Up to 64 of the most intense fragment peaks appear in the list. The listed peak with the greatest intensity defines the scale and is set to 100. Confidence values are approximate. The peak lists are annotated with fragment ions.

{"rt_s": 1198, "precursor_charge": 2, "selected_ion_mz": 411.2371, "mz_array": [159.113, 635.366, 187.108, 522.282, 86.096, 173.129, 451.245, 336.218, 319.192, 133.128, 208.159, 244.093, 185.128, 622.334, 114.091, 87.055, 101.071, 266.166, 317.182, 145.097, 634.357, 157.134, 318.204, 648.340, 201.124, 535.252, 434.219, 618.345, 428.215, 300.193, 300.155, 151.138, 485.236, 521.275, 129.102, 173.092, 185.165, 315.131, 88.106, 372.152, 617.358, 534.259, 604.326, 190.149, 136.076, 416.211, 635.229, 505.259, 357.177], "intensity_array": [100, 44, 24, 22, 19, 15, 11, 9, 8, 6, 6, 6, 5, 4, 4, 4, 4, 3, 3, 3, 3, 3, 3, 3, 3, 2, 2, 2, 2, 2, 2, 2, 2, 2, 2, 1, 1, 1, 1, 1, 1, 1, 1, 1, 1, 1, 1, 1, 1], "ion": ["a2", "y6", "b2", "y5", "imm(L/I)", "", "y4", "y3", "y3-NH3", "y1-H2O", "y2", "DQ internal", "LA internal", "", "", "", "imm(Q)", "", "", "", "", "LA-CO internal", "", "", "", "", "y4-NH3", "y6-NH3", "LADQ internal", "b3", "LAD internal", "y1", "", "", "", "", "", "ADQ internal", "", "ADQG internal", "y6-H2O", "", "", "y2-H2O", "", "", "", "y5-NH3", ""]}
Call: SVLADQGK[Label:2H(4)] - 0.99
Elemental formula: C34H56[2H]4N10O13; Bond coverage: 6 of 7; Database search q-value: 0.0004; Protein match: Bcl-2-associated transcription factor 1 (BCLAF1, Q9NYF8); Position in protein: 414-421; Protein's organism: Homo sapiens; Precursor neutral mass: 820.460 Da; Order not shown by the fragments: S1-V2

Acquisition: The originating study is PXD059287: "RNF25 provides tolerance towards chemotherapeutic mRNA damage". The sample analysed here came from Homo sapiens. The sample: strain: HAP1; material: cells; dose: 5 µM; time: 4 hours; extract: diGly (ubiquitin remnant) peptide enrichment. Digestion of the proteins employed trypsin. Which instrument and fragmentation? Q Exactive Plus and HCD.